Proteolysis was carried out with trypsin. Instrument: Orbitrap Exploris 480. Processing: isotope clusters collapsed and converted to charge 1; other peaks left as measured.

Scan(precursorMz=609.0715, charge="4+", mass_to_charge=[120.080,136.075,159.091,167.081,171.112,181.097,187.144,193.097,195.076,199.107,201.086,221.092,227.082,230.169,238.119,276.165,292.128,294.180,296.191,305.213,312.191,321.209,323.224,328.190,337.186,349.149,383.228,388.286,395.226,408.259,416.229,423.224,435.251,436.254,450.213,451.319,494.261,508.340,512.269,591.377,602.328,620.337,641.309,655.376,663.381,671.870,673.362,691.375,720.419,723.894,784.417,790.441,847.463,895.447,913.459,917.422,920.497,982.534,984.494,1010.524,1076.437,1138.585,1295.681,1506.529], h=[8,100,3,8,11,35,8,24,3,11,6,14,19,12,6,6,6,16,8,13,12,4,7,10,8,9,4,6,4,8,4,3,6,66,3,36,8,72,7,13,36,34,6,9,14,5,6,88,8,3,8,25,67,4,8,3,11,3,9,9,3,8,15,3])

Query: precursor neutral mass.
2432.257 Da, i.e. (m/z − 1.00728) × 4.

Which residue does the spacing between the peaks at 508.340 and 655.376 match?
Gap of 147.036 observed, consistent with residue mass 147.035 for methionine (M) with oxidation.

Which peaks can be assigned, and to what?
imm Y = 136.075, int. AV = 171.112, int. PT-H2O = 181.097, int. GY-CO = 193.097, int. PT = 199.107, int. AE = 201.086, int. GY = 221.092, int. YQ = 292.128, int. PTL-H2O = 294.180, y3-CH4SO 2+ = 296.191, cleaved tag = 305.213, int. PTL = 312.191, y3 2+ = 328.190, int. GYQ = 349.149, int. PTLA = 383.228, a1 = 408.259, b1 = 436.254, y1 = 451.319, y2 = 508.340, int. PTLAE = 512.269, y3-CH4SO = 591.377, b3-H2O = 602.328, b3 = 620.337, int. PTLAEE = 641.309, y3 = 655.376, a4 = 663.381, b4-H2O = 673.362, b4 = 691.375, y4-CH4SO = 720.419, y4 = 784.417, b5 = 790.441, b6 = 847.463, y5-H2O = 895.447, y5 = 913.459, y6-CH4SO = 920.497, a7 = 982.534, y6 = 984.494, b7 = 1010.524, b8 = 1138.585, y9 = 1295.681

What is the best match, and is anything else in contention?
(+304.21)-MPSAVGYQPTLAEEM(+15.99)GK(+304.21)
Chance of being right: 99%

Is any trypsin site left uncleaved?
Count: 0.

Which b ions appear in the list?
b1, b3, b4, b5, b6, b7 and b8.

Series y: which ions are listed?
y1, y2, y3, y4, y5, y6 and y9.

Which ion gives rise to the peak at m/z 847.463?
The m/z 847.463 peak is b6, meaning the first 6 residues (MPSAVG), charge 1+.